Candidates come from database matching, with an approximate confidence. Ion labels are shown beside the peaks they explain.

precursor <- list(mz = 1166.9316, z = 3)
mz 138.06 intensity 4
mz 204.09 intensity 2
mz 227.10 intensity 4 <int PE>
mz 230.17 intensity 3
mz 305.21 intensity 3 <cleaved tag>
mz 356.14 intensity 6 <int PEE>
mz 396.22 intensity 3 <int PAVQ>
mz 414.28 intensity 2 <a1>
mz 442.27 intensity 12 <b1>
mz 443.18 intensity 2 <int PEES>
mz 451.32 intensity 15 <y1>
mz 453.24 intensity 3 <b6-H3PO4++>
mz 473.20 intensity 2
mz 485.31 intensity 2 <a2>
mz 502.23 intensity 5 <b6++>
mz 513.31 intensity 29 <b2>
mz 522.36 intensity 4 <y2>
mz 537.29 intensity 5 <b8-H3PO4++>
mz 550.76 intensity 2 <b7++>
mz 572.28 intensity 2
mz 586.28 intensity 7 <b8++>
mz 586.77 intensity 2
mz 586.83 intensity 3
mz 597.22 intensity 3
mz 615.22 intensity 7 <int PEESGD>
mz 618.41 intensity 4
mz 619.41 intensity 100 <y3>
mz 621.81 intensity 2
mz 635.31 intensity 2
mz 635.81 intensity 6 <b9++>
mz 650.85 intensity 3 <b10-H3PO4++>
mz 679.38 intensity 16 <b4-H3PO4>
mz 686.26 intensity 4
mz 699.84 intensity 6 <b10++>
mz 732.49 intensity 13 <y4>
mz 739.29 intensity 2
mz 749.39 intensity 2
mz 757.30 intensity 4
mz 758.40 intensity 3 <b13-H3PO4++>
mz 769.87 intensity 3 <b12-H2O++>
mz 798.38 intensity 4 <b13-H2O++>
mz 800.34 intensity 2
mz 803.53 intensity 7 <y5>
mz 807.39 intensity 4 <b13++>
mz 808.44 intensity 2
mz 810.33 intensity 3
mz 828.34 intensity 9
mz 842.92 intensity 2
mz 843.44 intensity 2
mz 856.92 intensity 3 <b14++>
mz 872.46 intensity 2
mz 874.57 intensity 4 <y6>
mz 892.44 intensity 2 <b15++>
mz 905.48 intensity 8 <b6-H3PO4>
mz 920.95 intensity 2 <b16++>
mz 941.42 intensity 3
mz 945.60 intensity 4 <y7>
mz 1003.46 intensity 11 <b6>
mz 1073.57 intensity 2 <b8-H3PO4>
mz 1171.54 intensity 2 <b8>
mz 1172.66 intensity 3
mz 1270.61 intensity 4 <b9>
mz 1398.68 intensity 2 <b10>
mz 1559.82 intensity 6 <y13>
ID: [TMTpro]-HAPS[Phospho]PEPAVQGTGVAGVPEESGDAAAIPAK[TMTpro]
How sure: firm, 99%
Molecular formula: C137[13C]14H243N36[15N]4O52P; Monoisotopic mass: 3497.7689 Da; Error: +1.2 ppm; Intensity explained: 82%; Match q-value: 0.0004; From protein: Uracil-DNA glycosylase (UNG, P13051); Protein positions: 20-49; Observed mass: 3497.773 Da

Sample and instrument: Sample from Homo sapiens. Conditions of this sample: strain: HEC-50B; material: cells; time: 12 days culture; extract: phosphopeptides (Fe-NTA enrichment); mixed conditions: wild type and MAPK14 knockout, 2D monolayer and 3D spheroid; fraction: 2. Peptides were generated by digestion with trypsin. Fragmentation was carried out by HCD, with Orbitrap Exploris 480 as the instrument.